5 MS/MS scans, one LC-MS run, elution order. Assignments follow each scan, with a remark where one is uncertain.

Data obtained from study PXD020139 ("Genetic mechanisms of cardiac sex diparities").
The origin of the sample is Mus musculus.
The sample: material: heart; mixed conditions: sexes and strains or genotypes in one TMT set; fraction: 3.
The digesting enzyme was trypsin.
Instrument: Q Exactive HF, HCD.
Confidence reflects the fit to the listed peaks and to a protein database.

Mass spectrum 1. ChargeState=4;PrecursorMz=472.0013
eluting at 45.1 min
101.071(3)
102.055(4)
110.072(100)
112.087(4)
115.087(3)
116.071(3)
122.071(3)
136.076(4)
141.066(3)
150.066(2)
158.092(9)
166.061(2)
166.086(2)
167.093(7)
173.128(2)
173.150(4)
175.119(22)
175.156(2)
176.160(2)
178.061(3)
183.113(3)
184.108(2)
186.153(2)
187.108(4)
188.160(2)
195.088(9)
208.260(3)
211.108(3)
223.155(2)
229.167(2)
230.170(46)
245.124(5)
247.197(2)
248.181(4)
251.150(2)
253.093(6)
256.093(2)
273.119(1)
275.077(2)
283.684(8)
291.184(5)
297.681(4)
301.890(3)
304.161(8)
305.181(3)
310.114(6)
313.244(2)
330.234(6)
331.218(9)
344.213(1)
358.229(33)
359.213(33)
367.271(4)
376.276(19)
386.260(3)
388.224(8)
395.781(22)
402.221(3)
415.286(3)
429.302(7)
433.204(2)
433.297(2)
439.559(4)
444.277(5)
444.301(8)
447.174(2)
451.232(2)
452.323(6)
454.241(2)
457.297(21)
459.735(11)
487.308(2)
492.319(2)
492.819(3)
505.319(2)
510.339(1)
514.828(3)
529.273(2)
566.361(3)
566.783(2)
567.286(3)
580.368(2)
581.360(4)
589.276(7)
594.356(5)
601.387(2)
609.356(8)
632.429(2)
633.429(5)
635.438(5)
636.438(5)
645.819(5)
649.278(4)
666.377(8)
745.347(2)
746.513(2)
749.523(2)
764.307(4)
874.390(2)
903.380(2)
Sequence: (tmt)-QVHISGIRDSEEER via the M+1 peak
ID confidence: 0.99
Annotated peaks:
m/z 110.07: imm(H)
m/z 230.17: tag ion
m/z 358.23: b(1)
m/z 175.12: y(1)
m/z 457.30: b(2)
m/z 158.09: y(1)-NH3
m/z 609.36: b(9)-H2O++
m/z 304.16: y(2)
m/z 589.28: y(10)++
m/z 429.30: a(2)
m/z 330.23: a(1)
m/z 594.36: b(3)
m/z 645.82: y(11)++
m/z 649.28: y(5)
m/z 102.06: imm(E)
m/z 764.31: y(6)
m/z 112.09: imm(R-NH3)
m/z 297.68: b(3)++
m/z 101.07: imm(Q)
m/z 566.36: a(3)
m/z 903.38: y(7)-NH3
m/z 433.20: y(3)

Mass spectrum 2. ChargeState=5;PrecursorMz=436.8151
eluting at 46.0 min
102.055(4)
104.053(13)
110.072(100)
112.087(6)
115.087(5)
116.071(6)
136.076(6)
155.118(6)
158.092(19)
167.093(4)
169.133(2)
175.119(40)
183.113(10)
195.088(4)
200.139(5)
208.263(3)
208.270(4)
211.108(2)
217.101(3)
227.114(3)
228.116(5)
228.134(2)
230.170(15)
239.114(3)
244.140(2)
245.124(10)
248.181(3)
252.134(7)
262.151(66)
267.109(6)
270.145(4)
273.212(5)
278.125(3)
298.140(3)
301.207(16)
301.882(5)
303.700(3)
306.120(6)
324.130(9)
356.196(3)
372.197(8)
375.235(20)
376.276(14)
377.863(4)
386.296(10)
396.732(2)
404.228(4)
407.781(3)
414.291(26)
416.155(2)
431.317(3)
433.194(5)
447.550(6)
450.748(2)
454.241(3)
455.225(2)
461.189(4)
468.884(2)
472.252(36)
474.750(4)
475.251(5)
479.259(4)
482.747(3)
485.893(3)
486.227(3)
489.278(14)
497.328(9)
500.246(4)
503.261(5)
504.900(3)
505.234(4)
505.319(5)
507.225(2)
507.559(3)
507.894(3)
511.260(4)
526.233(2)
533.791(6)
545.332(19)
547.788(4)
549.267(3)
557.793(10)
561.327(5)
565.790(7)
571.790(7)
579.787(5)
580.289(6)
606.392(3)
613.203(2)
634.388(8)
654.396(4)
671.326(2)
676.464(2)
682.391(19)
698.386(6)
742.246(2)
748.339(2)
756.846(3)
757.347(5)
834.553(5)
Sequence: (tmt)-AIMHHEGHM(ox)DDGLNLSR via the M+2 peak
ID confidence: 0.95
Annotated peaks:
m/z 110.07: imm(H)
m/z 262.15: y(2)
m/z 175.12: y(1)
m/z 472.25: y(4)-NH3
m/z 414.29: b(2)
m/z 375.24: y(3)
m/z 545.33: b(3)
m/z 158.09: y(1)-NH3
m/z 682.39: b(4)
m/z 301.21: b(1)
m/z 230.17: tag ion
m/z 489.28: y(4)
m/z 104.05: imm(M)
m/z 245.12: y(2)-NH3
m/z 386.30: a(2)
m/z 324.13: internal HEG
m/z 571.79: b(8)++
m/z 267.11: internal HE
m/z 112.09: imm(R-NH3)
m/z 306.12: internal HEG-H2O
m/z 200.14: internal LN-CO
m/z 503.26: b(7)++
m/z 475.25: b(6)++ 13C
m/z 273.21: a(1)
m/z 654.40: a(4)
m/z 167.09: internal GH-CO
m/z 461.19: internal HHEG
m/z 102.06: imm(E)
m/z 195.09: internal GH
m/z 474.75: b(6)++
m/z 507.89: b(11)+++ 13C2
m/z 507.56: b(11)+++ 13C
m/z 239.11: internal HE-CO
m/z 228.13: internal LN
m/z 244.14: y(2)-H2O
m/z 468.88: b(10)+++
m/z 507.23: b(11)+++
m/z 526.23: b(12)+++

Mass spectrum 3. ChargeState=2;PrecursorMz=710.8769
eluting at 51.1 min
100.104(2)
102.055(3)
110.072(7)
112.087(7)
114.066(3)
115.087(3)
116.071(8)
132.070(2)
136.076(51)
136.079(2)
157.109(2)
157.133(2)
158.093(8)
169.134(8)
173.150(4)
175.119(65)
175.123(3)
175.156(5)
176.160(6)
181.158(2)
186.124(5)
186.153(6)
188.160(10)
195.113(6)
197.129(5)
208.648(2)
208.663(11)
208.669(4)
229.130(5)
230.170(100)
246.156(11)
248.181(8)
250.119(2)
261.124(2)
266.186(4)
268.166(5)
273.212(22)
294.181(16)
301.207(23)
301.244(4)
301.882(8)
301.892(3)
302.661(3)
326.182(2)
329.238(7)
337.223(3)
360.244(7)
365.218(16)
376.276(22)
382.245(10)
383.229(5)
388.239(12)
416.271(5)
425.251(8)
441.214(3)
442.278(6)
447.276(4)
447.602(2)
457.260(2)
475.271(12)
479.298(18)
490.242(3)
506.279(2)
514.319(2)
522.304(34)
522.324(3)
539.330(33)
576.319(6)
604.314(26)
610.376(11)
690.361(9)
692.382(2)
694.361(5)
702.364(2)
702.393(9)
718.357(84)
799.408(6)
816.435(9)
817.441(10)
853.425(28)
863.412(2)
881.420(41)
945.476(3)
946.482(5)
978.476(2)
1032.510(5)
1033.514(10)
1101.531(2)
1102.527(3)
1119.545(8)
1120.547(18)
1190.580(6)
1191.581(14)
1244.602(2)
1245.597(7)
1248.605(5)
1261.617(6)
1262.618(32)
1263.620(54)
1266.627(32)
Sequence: (tmt)-ASSENYPPVAR via the M+1 peak
ID confidence: 0.99
Annotated peaks:
m/z 230.17: tag ion
m/z 718.36: b(5)
m/z 175.12: y(1)
m/z 136.08: imm(Y)
m/z 881.42: b(6)
m/z 522.30: y(5)-NH3
m/z 539.33: y(5)
m/z 853.43: a(6)
m/z 604.31: b(4)
m/z 301.21: b(1)
m/z 273.21: a(1)
m/z 1120.55: y(10) 13C
m/z 294.18: internal PPV
m/z 365.22: internal PPVA
m/z 388.24: b(2)
m/z 475.27: b(3)
m/z 246.16: y(2)
m/z 817.44: y(7) 13C
m/z 1033.51: y(9) 13C
m/z 816.44: y(7)
m/z 702.39: y(6)
m/z 690.36: a(5)
m/z 1119.55: y(10)
m/z 158.09: y(1)-NH3
m/z 425.25: y(4)-NH3
m/z 169.13: internal PV-CO
m/z 360.24: a(2)
m/z 112.09: imm(R-NH3)
m/z 195.11: internal PP
m/z 799.41: y(7)-NH3
m/z 576.32: a(4)
m/z 442.28: y(4)
m/z 229.13: y(2)-NH3
m/z 1032.51: y(9)
m/z 197.13: internal PV
m/z 268.17: internal PVA
m/z 946.48: y(8) 13C
m/z 447.28: a(3)
m/z 102.06: imm(E)
m/z 945.48: y(8)
m/z 1102.53: y(10)-H2O 13C
m/z 863.41: b(6)-H2O
m/z 978.48: b(7)
m/z 261.12: internal YP
m/z 1101.53: y(10)-H2O
m/z 457.26: b(3)-H2O
m/z 157.11: y(1)-H2O

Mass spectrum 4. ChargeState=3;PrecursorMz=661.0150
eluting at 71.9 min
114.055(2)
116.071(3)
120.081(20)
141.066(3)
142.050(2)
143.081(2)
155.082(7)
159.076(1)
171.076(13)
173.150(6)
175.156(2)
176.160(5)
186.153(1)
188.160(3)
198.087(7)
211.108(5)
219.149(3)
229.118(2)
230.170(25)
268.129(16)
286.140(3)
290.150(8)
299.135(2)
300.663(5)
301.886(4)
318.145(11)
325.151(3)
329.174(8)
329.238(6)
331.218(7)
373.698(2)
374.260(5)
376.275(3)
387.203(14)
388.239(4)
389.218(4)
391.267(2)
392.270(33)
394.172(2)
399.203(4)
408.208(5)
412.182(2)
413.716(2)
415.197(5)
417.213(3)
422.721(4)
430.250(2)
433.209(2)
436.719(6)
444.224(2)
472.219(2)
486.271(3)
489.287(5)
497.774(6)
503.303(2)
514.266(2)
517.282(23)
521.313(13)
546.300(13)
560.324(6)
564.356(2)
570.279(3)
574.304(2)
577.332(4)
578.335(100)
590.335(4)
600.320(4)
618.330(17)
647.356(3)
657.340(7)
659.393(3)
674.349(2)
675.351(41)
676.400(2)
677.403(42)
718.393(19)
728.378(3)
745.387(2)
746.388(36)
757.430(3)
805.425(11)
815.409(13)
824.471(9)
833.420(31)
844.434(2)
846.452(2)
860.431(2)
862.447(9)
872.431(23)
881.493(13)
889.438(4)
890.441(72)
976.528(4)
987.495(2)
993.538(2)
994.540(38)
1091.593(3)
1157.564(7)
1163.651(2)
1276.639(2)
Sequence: none found

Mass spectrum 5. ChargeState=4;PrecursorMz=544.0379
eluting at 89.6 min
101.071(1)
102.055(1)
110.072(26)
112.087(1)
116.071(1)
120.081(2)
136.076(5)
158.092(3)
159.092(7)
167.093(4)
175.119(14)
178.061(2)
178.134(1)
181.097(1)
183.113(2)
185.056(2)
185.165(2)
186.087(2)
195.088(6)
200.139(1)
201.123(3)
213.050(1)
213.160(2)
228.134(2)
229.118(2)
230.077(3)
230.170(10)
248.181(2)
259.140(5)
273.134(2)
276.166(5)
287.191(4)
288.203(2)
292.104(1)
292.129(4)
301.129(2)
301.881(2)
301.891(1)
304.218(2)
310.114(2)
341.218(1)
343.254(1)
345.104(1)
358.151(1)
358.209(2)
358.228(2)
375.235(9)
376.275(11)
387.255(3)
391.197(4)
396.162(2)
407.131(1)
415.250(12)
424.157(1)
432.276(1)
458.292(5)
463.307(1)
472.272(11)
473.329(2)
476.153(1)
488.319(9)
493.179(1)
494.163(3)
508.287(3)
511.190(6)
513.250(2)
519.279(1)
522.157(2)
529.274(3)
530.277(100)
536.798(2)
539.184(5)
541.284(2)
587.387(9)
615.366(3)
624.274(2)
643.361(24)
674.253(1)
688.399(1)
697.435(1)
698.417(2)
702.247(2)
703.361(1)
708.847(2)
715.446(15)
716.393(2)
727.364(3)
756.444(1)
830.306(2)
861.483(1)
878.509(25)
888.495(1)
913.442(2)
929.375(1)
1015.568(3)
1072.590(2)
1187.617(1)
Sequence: (tmt)-GQDLIDNN(deam)GHYQVIVTR via the M+1 peak
ID confidence: 0.85
Annotated peaks:
m/z 530.28: b(3)
m/z 110.07: imm(H)
m/z 878.51: y(7)
m/z 643.36: b(4)
m/z 715.45: y(6)
m/z 175.12: y(1)
m/z 415.25: b(2)
m/z 230.17: tag ion
m/z 488.32: y(4)
m/z 375.24: y(3)
m/z 587.39: y(5)
m/z 195.09: internal GH
m/z 276.17: y(2)
m/z 136.08: imm(Y)
m/z 259.14: y(2)-NH3
m/z 391.20: internal YQV
m/z 292.13: internal YQ
m/z 167.09: internal GH-CO
m/z 287.19: b(1)
m/z 508.29: y(8)++
m/z 1015.57: y(8)
m/z 201.12: internal VT
m/z 387.26: a(2)
m/z 615.37: a(4)
m/z 230.08: internal DN
m/z 158.09: y(1)-NH3
m/z 708.85: y(12)++
m/z 1072.59: y(9)
m/z 273.13: internal HY-CO
m/z 310.11: internal N(deam)GH
m/z 698.42: y(6)-NH3
m/z 358.23: y(6)++
m/z 301.13: internal HY
m/z 358.21: y(3)-NH3
m/z 228.13: internal QV
m/z 229.12: internal DL
m/z 513.25: b(3)-NH3
m/z 213.16: internal VI
m/z 185.17: internal VI-CO
m/z 536.80: y(9)++
m/z 183.11: internal VT-H2O
m/z 424.16: internal NN(deam)GH
m/z 112.09: imm(R-NH3)
m/z 861.48: y(7)-NH3
m/z 358.15: internal GHY
m/z 341.22: internal QVI
m/z 697.44: y(6)-H2O
m/z 200.14: internal QV-CO
m/z 1187.62: y(10)
m/z 756.44: b(5)
m/z 101.07: imm(Q)
m/z 345.10: internal DNN(deam)